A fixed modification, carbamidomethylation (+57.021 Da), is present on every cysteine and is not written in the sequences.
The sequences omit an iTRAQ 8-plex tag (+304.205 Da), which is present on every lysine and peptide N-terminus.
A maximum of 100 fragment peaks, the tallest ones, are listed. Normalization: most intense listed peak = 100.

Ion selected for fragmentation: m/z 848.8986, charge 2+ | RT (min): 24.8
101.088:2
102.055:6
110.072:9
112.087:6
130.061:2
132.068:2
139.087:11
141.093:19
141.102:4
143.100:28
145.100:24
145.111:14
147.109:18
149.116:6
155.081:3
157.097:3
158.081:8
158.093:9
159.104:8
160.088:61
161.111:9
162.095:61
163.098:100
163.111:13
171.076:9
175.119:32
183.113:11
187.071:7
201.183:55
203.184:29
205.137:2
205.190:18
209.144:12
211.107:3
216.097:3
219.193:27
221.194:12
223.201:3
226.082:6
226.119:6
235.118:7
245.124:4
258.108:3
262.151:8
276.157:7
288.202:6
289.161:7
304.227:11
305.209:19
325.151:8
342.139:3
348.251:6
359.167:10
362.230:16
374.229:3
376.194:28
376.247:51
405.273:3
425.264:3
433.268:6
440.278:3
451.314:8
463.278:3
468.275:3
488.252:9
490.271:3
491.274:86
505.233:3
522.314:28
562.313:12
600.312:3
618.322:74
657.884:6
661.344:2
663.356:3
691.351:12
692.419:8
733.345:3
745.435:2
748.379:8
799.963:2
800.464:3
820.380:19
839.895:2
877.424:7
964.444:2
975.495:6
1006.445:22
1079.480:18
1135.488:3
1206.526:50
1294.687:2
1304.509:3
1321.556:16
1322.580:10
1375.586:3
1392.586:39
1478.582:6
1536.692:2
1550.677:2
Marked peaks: immonium E (102.055), immonium R-NH3 (112.087), y(1)-NH3 (158.093), y(1) (175.119), y(2)-NH3 (245.124), internal AEG (258.108), y(2) (262.151), a(1) (348.251), y(3)-NH3 (359.167), y(3) (376.194), b(1) (376.247), a(2) (463.278), b(2) (491.274), y(4) (505.233), b(3) (562.313), y(5)-H2O (600.312), y(5) (618.322), b(4) (691.351), y(6) (733.345), b(5) (748.379), y(7) (820.380), precursor-H2O^2 (839.895), b(6) (877.424), b(7) (964.444), y(9) (1006.445), b(8) (1079.480), y(10) (1135.488), y(11) (1206.526), y(12) (1321.556)
Rank 1: ADAEGESDLENSR
Conf.: 99%
Modified residues: only the fixed ones
Formula: C60[13C]7H109N20[15N]O30
Backbone bonds with an ion: 12 of 12
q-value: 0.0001
Protein match: Talin-1 (TLN1, Q9Y490)
Residues: 842-854
Taxon: Homo sapiens
Neutral mass: 1695.783 Da

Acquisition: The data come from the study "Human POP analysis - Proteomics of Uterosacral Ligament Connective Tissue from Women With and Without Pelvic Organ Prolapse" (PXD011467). Biological source: Homo sapiens. Sample conditions: material: uterosacral ligament connective tissue. For digestion, trypsin was used. Mass spectrometer used: Q Exactive.